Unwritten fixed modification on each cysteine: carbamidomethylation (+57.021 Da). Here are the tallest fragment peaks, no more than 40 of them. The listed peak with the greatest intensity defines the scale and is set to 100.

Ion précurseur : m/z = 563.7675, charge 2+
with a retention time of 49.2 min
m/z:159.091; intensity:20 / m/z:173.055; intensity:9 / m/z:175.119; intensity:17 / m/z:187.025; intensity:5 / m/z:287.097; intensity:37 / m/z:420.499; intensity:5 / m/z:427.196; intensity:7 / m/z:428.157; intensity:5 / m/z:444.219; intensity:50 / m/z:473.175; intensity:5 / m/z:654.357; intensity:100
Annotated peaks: 175.119 is y1, 444.219 is y4, 654.357 is y6, 173.055 is b2, 287.097 is b3, 473.175 is b4, 427.196 is y4-NH3, 159.091 is immonium W
Peptide: DGNWPIPGDR, very strong, 99%
Modifications: none; Monoisotopic mass: 1125.5203 Da; Intensity explained: 95%; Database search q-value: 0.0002; Neutral mass: 1125.520 Da

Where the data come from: The sample derives from Canis lupus familiaris. For digestion, trypsin was used. These spectra were measured on Q Exactive.